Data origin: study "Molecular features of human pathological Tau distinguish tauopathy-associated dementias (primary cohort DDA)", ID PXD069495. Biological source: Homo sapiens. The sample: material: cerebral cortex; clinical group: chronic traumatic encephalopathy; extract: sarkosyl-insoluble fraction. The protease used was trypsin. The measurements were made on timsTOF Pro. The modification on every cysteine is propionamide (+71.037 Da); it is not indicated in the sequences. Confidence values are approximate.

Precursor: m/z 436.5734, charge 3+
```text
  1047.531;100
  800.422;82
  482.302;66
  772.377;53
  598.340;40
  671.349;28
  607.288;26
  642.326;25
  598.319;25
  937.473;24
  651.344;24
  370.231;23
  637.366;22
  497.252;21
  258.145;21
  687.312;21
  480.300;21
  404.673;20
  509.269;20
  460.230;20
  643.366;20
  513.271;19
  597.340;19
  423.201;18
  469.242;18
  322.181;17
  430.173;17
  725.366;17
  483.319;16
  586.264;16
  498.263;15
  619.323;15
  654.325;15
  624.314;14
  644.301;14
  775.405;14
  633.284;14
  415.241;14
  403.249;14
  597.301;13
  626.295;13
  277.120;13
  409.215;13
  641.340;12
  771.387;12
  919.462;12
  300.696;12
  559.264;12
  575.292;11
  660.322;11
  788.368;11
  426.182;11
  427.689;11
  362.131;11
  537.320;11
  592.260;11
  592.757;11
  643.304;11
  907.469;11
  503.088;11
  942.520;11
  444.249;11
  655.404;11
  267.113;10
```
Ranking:
- LKEHYLTFEK	90%
Elemental formula: C62H94N14O17 | Mass error: +4.8 ppm | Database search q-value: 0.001 | From protein: PH and SEC7 domain-containing protein 2 (PSD2, Q9BQI7) | Position in protein: 696-705 | Organism: Homo sapiens | Precursor neutral mass: 1306.698 Da | Residues the ladder does not order: L1-E3, L6-K10
Ions assigned:
```text
  1047.531;100 [?]
  800.422;82 [y6]
  482.302;66 [?]
  772.377;53 [?]
  598.340;40 [?]
  671.349;28 [b5]
  607.288;26 [?]
  642.326;25 [?]
  598.319;25 [?]
  937.473;24 [y7]
  651.344;24 [?]
  370.231;23 [?]
  637.366;22 [y5]
  497.252;21 [?]
  258.145;21 [y2-H2O]
  687.312;21 [?]
  480.300;21 [?]
  404.673;20 [?]
  509.269;20 [?]
  460.230;20 [y7-H2O^2+]
  643.366;20 [?]
  513.271;19 [?]
  597.340;19 [?]
  423.201;18 [?]
  469.242;18 [y7^2+]
  322.181;17 [?]
  430.173;17 [?]
  725.366;17 [?]
  483.319;16 [?]
  586.264;16 [?]
  498.263;15 [?]
  619.323;15 [?]
  654.325;15 [b5-NH3]
  624.314;14 [?]
  644.301;14 [?]
  775.405;14 [?]
  633.284;14 [?]
  415.241;14 [?]
  403.249;14 [?]
  597.301;13 [?]
  626.295;13 [?]
  277.120;13 [?]
  409.215;13 [?]
  641.340;12 [?]
  771.387;12 [?]
  919.462;12 [y7-H2O]
  300.696;12 [?]
  559.264;12 [?]
  575.292;11 [?]
  660.322;11 [?]
  788.368;11 [?]
  426.182;11 [?]
  427.689;11 [?]
  362.131;11 [?]
  537.320;11 [?]
  592.260;11 [?]
  592.757;11 [?]
  643.304;11 [?]
  907.469;11 [?]
  503.088;11 [?]
  942.520;11 [?]
  444.249;11 [?]
  655.404;11 [?]
  267.113;10 [?]
```